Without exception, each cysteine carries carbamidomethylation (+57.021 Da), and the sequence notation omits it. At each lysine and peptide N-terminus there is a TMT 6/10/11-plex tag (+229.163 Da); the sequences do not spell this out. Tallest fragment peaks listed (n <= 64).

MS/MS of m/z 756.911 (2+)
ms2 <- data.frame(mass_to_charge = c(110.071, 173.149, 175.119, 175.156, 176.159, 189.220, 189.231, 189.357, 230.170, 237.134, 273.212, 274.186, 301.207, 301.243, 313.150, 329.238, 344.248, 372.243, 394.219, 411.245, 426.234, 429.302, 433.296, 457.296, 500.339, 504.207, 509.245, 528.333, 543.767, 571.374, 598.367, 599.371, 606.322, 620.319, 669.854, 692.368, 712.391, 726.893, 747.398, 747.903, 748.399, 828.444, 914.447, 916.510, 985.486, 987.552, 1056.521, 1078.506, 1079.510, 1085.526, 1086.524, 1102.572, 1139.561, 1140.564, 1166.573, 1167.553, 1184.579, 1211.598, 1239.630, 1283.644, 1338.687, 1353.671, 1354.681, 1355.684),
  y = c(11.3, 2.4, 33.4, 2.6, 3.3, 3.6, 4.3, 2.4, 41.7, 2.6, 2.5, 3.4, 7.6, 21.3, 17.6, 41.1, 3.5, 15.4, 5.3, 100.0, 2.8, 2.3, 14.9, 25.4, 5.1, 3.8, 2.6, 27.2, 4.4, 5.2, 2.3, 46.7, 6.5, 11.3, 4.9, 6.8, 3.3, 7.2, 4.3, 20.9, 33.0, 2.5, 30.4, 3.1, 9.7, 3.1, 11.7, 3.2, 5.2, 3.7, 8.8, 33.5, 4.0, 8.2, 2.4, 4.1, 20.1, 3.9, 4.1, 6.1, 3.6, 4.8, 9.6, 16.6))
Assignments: 175.119 y1 +R | 274.186 y2 +V | 411.245 y3 +H | 914.447 y8 | 985.486 y9 +A | 1056.521 y10 +A | 1184.579 y11 +Q | 329.238 b1 +V | 457.296 b2 +Q | 528.333 b3 +A | 599.371 b4 +A | 916.510 b7 +PGY | 987.552 b8 +A | 1102.572 b9 +D | 1239.630 b10 +H | 620.319 b10++ | 1338.687 b11 +V | 669.854 b11++ | 394.219 y3-NH3 | 509.245 y4-NH3 | 1166.573 y11-H2O | 1167.553 y11-NH3 | 301.243 a1 | 429.302 a2 | 500.339 a3 | 571.374 a4 | 747.903 prec-H2O++ | 748.399 prec-NH3++ | 237.134 int(HV) | 504.207 int(PGYAD) | 110.071 imm H | 230.170 whole tag
Candidate peptides: {"VQAAPGYADHVR": "very strong"}
Modified residues: only the fixed ones
Formula: C64[13C]4H106N19[15N]O19
Calculated mass: 1511.8048 Da
Matched intensity: 75%
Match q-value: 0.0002
Precursor neutral mass: 1511.807 Da

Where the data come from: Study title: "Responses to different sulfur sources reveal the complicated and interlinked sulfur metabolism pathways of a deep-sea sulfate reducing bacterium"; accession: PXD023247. The analysed material came from Oceanidesulfovibrio marinus. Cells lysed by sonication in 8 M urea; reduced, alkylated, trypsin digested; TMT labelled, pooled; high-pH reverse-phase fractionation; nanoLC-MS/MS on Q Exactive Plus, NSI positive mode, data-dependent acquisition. Sample conditions: run type: fraction series; strain: CS1; material: cells. Digestion enzyme: trypsin. Recorded with HCD fragmentation (instrument: Q Exactive Plus).